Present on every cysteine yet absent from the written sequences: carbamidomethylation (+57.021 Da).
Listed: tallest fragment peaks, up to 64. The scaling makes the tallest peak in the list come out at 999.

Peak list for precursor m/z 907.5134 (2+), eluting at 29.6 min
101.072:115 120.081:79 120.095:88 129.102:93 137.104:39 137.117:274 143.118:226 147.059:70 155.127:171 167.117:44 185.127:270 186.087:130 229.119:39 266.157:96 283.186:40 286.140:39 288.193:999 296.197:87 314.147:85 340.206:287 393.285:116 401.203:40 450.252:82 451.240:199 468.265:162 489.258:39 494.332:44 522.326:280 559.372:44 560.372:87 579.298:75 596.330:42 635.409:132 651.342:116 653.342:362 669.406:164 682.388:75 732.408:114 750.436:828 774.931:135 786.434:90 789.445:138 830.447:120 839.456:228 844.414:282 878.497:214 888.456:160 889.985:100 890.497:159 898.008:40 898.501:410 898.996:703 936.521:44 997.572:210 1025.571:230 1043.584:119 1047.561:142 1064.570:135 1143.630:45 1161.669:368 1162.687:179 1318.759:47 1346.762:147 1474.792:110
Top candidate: R(+10)ILELDQFK(+8)GQQGQK(+8), probability 99%
PTMs: a heavy SILAC label on R1, a heavy SILAC label on K9 and a heavy SILAC label on K15 | Chemical formula: C60[13C]18H130N16[15N]8O24 | Calculated mass: 1813.0056 Da | Share of listed intensity explained: 61% | Bonds covered: 12 of 14 | Organism: Homo sapiens | Order taken from the database: R1-L3
Interpreted peaks: b6 750.436; parent-NH3^2 898.996; parent-H2O^2 898.501; b9 1161.669; y6 653.342; y3 340.206; b4 522.326; y1-H2O 137.117; b8 1025.571; b7 878.497; a8 997.572; y4-NH3 451.240; y1 155.127; y4 468.265; b11 1346.762; y9-NH3 1047.561; y7 789.445; y9 1064.570; b5 635.409; internal GQ 186.087; b14^2 830.447; b3 393.285; Imm-Q 101.072; b12 1474.792; y2-NH3 266.157; internal GQQ 314.147; y4-H2O 450.252; Imm-F 120.081; y5-NH3 579.298; a11 1318.759; a4 494.332; y8 936.521; y5 596.330; y2 283.186; internal LD 229.119

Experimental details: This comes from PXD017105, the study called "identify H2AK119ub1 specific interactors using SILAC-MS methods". The sample derives from Homo sapiens. Conditions of this sample: strain: HEK293T; material: nuclear extract pull-down; extract: mononucleosome pull-down, in-gel digest; bait: H2AK119ub1 mononucleosome and unmodified H2A mononucleosome mixed. Protease: trypsin. Mass spectrometer: Q Exactive. Fragmentation method: HCD.